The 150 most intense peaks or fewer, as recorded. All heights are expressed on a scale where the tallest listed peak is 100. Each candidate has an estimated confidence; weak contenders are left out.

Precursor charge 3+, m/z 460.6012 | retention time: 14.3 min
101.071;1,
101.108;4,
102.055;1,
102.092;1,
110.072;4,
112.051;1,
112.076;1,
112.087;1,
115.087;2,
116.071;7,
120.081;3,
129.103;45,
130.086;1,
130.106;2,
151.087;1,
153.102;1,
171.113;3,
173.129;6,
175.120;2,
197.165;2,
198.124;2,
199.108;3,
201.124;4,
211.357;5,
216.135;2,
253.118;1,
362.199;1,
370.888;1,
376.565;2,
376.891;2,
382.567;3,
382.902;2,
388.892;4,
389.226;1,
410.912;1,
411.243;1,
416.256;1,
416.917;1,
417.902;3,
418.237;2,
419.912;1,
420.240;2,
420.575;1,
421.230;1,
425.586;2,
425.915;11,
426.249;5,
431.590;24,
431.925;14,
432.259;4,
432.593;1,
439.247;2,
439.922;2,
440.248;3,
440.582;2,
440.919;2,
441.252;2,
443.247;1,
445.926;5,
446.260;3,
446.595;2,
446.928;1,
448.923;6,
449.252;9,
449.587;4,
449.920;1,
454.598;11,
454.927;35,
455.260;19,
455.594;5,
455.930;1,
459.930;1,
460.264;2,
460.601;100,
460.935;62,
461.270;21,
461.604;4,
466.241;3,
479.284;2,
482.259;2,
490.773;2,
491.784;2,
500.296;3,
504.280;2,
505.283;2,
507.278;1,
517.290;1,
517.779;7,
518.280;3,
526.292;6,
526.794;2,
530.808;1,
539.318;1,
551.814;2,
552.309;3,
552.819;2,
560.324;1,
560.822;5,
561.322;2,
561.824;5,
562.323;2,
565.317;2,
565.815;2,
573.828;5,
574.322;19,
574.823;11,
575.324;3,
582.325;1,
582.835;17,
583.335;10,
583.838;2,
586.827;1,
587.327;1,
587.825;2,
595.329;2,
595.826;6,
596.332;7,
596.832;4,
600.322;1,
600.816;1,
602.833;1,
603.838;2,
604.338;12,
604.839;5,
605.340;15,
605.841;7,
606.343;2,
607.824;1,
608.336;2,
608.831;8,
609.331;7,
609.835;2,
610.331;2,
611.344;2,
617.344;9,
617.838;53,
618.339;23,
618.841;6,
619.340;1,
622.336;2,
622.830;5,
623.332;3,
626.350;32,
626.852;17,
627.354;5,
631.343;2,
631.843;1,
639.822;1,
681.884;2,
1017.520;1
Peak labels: 253.118: y2 +FS | 466.241: y4 +GR | 622.336: y5 +R | 362.199: y6++ +T | 440.248: y7++ +R | 490.773: y8++ +T | 526.292: y9++ +A | 582.835: y10++ +L | 388.892: y10+++ | 626.350: y11++ +S | 417.902: y11+++ | 216.135: b2 +KS | 604.338: y5-H2O | 482.259: y8-NH3++ | 517.290: y9-H2O++ | 517.779: y9-NH3++ | 573.828: y10-H2O++ | 574.322: y10-NH3++ | 617.344: y11-H2O++ | 617.838: y11-NH3++ | 198.124: b2-H2O | 199.108: b2-NH3 | 101.108: a1 | 454.598: precursor-H2O+++ | 454.927: precursor-NH3+++ | 460.601: precursor+++ | 173.129: int SL-CO | 201.124: int SL | 112.087: R-NH3 immonium | 120.081: F immonium | 389.226: y10+++ M+1 | 418.237: y11+++ M+1 | 455.260: precursor-NH3+++ M+1 | 455.594: precursor-NH3+++ M+2 | 455.930: precursor-NH3+++ M+3 | 460.935: precursor+++ M+1 | 461.270: precursor+++ M+2 | 461.604: precursor+++ M+3 | 518.280: y9-NH3++ M+1 | 526.794: y9++ M+1 | 574.823: y10-NH3++ M+1 | 575.324: y10-NH3++ M+2 | 583.335: y10++ M+1 | 583.838: y10++ M+2 | 618.339: y11-NH3++ M+1 | 618.841: y11-NH3++ M+2 | 619.340: y11-NH3++ M+3 | 626.852: y11++ M+1 | 627.354: y11++ M+2
Best candidate: KSLATRTRGRFS
How sure: near certain, 99%
Calculated mass: 1378.7793 Da; Mass error: +1.8 ppm; Bonds covered: 9 of 11; Residues whose order the peaks leave open: G9-R10, F11-S12

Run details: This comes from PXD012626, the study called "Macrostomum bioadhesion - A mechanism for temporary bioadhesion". The sample comes from Macrostomum lignano. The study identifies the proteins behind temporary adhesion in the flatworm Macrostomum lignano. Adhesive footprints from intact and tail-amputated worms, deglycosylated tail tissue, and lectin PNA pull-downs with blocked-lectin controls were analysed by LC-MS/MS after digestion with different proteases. The sample: strain: DV1; material: tail tissue; extract: deglycosylated. Digestion: Lys-N. Note that the data were acquired on Q Exactive with HCD fragmentation.